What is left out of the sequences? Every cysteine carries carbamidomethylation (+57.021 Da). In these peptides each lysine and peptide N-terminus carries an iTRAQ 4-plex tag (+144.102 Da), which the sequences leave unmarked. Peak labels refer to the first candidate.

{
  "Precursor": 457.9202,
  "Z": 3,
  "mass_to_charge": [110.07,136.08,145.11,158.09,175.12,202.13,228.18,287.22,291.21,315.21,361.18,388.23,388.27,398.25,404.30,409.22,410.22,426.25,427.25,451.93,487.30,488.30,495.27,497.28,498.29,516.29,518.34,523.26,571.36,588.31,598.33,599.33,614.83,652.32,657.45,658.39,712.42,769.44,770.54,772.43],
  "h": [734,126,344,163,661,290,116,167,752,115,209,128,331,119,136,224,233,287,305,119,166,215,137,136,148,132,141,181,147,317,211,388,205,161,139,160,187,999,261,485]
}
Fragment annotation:
y1 +K	291.21
y2 +L	404.30
y3 +N	518.34
b2 +TD	361.18
b4 +LN	588.31
y7-H2O 2+	497.28
Imm-H	110.07
tag ion	145.11
Best match: TDLNHENLK, confident
PTMs: only the fixed ones
Share of listed intensity explained: 26%
Bond coverage: 5 of 8
Protein: Creatine kinase M-type (Ckm, P07310)
Position in protein: 108-116

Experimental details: This one is from Mus musculus. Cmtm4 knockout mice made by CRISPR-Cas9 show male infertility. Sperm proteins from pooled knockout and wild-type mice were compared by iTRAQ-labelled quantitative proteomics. Conditions of this sample: material: sperm; itraq mix: Cmtm4 knockout and wild type. Digestion of the proteins employed trypsin. Which instrument? Q Exactive.